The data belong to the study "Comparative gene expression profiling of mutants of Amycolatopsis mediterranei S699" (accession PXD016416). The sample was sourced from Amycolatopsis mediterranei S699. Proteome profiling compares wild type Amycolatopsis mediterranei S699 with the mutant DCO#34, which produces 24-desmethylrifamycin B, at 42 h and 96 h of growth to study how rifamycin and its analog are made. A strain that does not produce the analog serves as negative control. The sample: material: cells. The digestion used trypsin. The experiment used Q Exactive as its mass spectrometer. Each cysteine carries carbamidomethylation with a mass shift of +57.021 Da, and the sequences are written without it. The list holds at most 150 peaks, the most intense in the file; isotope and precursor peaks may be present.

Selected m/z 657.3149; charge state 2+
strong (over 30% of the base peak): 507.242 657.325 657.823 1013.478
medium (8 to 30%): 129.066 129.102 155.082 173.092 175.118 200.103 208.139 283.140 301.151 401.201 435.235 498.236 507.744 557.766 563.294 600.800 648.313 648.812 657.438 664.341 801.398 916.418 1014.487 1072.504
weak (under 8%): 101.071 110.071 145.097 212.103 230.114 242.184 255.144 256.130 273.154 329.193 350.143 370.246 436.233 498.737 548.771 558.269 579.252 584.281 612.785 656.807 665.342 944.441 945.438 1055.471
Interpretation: AGATPDHTQPYR, probability 99%
Intensity explained: 62%; Backbone bonds with an ion: 9 of 11; Source protein: Phosphoribosylformylglycinamidine synthase subunit PurL (purL, A0A9R0UED3)
Peaks accounted for: 175.118: y1, 435.235: y3, 563.294: y4, 664.341: y5, 801.398: y6, 401.201: y6++, 916.418: y7, 1013.478: y8, 507.242: y8++, 557.766: y9++, 129.066: b2, 200.103: b3, 301.151: b4, 498.236: y8-H2O++, 584.281: y10-H2O++, 612.785: y11-H2O++, 283.140: b4-H2O, 101.071: a2, 273.154: a4, 648.313: p-H2O++, 145.097: internal AT-CO, 155.082: internal AT-H2O, 173.092: internal AT, 212.103: internal TQ-H2O, 230.114: internal TQ, 350.143: internal PDH, 579.252: internal PDHTQ, 110.071: immonium H, 498.737: y8-H2O++ M+1, 507.744: y8++ M+1, 558.269: y9++ M+1, 648.812: p-H2O++ M+1, 665.342: y5 M+1, 1014.487: y8 M+1
Probably co-isolated: LKQGDTVENGPR/2 at m/z 657.34, with 242.184: b2, 329.193: y3, 370.246: b3, 944.441: y9, 1072.504: y10